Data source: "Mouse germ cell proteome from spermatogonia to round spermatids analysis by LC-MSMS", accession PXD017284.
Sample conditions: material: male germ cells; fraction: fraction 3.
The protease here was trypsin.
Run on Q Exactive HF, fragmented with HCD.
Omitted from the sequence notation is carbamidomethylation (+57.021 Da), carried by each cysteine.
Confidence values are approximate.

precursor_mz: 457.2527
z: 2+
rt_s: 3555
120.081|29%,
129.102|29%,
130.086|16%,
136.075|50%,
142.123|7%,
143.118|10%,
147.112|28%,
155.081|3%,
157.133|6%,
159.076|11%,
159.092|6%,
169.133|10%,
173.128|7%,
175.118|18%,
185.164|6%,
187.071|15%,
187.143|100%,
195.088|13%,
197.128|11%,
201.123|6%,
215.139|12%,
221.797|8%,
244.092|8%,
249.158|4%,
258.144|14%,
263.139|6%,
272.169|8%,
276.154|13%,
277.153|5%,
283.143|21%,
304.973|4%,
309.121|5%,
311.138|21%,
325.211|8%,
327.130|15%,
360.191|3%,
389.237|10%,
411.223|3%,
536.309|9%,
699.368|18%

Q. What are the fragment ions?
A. immonium F at 120.081, y_1-H2O at 129.102, y_1-NH3 at 130.086, immonium Y at 136.075, y_1 at 147.112, y_2-H2O at 258.144, y_2 at 276.154, a_2 at 283.143, b_2 at 311.138, y_3 at 389.237

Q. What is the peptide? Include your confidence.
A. YFLTIEK (very likely, 90%)

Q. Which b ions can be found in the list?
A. b2.

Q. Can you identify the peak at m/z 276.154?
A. The peak at m/z 276.154 comes from y_2, that is, the last 2 residues (EK), charge 1+.

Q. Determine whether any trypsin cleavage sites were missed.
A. The peptide contains none.

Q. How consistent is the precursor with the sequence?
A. The error is -5.3 ppm, given a calculated m/z of 457.2551.